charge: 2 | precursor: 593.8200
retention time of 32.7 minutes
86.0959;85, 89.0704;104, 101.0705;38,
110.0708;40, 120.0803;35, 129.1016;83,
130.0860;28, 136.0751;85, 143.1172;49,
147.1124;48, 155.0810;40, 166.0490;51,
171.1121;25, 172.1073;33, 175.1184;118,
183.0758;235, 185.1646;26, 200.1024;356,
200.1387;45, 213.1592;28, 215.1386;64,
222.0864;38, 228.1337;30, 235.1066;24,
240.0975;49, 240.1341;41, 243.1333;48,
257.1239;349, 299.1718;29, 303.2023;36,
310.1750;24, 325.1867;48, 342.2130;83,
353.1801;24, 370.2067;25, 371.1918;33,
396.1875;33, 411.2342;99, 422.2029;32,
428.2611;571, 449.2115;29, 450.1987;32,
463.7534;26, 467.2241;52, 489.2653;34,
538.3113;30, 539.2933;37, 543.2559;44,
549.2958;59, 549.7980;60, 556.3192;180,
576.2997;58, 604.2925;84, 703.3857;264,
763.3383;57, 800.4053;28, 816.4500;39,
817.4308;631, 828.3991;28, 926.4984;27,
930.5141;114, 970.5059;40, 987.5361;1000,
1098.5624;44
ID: AQGLNFQPGVR
Confidence in the match: firm, 99%
Modified residues: none | Formula: C52H83N17O15 | Monoisotopic mass: 1185.6255 Da | Backbone bonds with an ion: 7 of 10 | Observed mass: 1185.625 Da | Specificity: one end was not made by the enzyme | Order not fixed by the main ion series: A1-Q2, P8-V10
Labelled peaks:
86.0959: imm L/I
101.0705: imm Q
120.0803: imm F
143.1172: int. GL-CO
155.0810: int. PG
171.1121: int. GL
172.1073: a2
175.1184: y1
183.0758: b2-NH3
200.1024: b2
200.1387: int. LN-CO
228.1337: int. LN
240.0975: b3-NH3
257.1239: b3
299.1718: int. QGL
342.2130: a4
353.1801: b4-NH3
370.2067: b4
411.2342: y4-NH3
428.2611: y4
467.2241: b5-NH3
539.2933: y5-NH3
556.3192: y5
703.3857: y6
800.4053: y7-NH3
817.4308: y7
930.5141: y8
970.5059: y9-NH3
987.5361: y9
1098.5624: y10-NH3

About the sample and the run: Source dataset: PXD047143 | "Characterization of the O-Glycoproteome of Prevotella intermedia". Sampled organism(s): Prevotella intermedia ATCC 25611 = DSM 20706. Recorded for this sample: strain: ATCC 25611. Proteins were digested with trypsin. The data come from Orbitrap Fusion Lumos.